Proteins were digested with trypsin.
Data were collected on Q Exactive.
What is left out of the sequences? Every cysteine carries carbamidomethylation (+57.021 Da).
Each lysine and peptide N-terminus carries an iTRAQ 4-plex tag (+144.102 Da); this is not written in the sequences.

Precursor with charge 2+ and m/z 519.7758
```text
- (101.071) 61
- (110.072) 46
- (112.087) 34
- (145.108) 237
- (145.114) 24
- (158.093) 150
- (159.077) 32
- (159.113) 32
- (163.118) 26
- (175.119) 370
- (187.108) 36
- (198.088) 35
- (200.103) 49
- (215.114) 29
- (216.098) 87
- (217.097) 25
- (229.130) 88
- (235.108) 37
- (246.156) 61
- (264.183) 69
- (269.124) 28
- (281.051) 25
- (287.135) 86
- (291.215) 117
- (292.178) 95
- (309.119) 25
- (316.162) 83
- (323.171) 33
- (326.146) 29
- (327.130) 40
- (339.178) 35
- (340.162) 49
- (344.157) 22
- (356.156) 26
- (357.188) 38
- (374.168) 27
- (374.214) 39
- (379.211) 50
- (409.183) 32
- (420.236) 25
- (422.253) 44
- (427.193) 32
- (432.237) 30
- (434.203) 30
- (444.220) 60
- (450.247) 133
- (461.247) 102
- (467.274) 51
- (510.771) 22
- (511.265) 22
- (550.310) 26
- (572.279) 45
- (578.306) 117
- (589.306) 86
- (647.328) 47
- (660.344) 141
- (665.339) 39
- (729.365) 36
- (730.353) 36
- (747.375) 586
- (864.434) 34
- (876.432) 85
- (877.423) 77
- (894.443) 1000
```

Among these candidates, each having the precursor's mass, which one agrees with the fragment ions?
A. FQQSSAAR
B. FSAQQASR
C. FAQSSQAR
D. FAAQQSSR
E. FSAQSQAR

Chosen: E (FSAQSQAR). Matched b and y ion counts: 6 for A, 10 for B, 9 for C, 4 for D and 13 for E.

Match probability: 99%
Fragment assignments: y1 at 175.119; y2 at 246.156; y3 at 374.214; y4 at 461.247; y5 at 589.306; y6 at 660.344; y7 at 747.375; b1 at 292.178; b2 at 379.211; b3 at 450.247; b4 at 578.306; b5 at 665.339; b7 at 864.434; y1-NH3 at 158.093; y2-NH3 at 229.130; y3-NH3 at 357.188; y4-NH3 at 444.220; y5-NH3 at 572.279; y7-H2O at 729.365; y7-NH3 at 730.353; b3-H2O at 432.237; b5-H2O at 647.328; a1 at 264.183; a3 at 422.253; a4 at 550.310; p-H2O++ at 510.771; p-NH3++ at 511.265; int(SA) at 159.077; int(QS-H2O) at 198.088; int(AQ) at 200.103; int(QS) at 216.098; int(SAQ-H2O) at 269.124; int(SAQ) at 287.135; int(QSQ-H2O) at 326.146; int(QSQ) at 344.157; int(SAQS) at 374.168; Q immonium at 101.071; R-NH3 immonium at 112.087; whole tag at 145.108